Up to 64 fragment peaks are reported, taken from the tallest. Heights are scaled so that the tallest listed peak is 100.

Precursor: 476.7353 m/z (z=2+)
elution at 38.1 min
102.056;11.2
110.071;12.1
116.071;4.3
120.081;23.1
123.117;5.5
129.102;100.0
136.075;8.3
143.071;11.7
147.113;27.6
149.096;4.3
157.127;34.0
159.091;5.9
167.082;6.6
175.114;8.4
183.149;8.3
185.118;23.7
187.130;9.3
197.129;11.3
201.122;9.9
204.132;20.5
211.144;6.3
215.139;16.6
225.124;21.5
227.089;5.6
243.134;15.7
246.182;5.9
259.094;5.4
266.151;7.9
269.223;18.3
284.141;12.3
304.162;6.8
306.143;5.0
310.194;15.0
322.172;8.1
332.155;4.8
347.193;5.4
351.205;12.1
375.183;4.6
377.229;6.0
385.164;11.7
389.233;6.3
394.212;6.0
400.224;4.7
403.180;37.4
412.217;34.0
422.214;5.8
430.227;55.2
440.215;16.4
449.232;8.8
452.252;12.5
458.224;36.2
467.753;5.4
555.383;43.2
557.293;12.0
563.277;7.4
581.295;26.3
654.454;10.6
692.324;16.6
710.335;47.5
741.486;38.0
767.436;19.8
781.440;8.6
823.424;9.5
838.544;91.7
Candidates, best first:
1) [Acetyl]-SLEETFGK | 99%
PTMs: acetylation on the N-terminus
Molecular formula: C42H65N9O16
Error: +1.2 ppm
Intensity explained: 37%
Cleavages seen: 7 of 7
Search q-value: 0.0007
Residues whose order the peaks leave open: none
Ion assignments:
m/z 147.113: y(1) +K
m/z 204.132: y(2) +G
m/z 351.205: y(3) +F
m/z 452.252: y(4) +T
m/z 581.295: y(5) +E
m/z 710.335: y(6) +E
m/z 823.424: y(7) +L
m/z 412.217: y(7)^2
m/z 243.134: b(2) +[Acetyl]-SL
m/z 129.102: y(1)-H2O
m/z 563.277: y(5)-H2O
m/z 692.324: y(6)-H2O
m/z 225.124: b(2)-H2O
m/z 102.056: a(1)
m/z 215.139: a(2)
m/z 306.143: TFG internal
m/z 120.081: imm. F

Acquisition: Proteolysis: trypsin.